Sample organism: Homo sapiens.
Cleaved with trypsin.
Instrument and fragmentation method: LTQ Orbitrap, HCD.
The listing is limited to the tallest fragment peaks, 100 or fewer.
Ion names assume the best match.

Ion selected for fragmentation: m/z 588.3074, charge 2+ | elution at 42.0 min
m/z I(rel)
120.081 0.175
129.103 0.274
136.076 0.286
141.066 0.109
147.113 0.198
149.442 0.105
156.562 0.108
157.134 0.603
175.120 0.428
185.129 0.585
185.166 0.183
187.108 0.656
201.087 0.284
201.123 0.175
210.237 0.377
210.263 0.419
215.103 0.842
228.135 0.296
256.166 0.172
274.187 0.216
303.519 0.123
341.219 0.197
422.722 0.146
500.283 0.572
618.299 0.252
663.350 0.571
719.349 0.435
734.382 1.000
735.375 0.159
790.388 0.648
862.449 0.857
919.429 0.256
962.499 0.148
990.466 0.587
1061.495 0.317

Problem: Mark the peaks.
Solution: {"y1": 175.120, "y2": 274.187, "y4": 500.283, "y5": 663.350, "y6": 734.382, "y7": 862.449, "b2": 215.103, "y7-H2O++": 422.722, "a2": 187.108, "internal VQ": 228.135, "immonium Y": 136.076}

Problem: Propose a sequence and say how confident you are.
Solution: DVVQAYPEVR
Estimated confidence: 99%

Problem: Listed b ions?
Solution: b2.

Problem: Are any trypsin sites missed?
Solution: There are none.

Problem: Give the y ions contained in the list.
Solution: y1, y2, y4, y5, y6 and y7.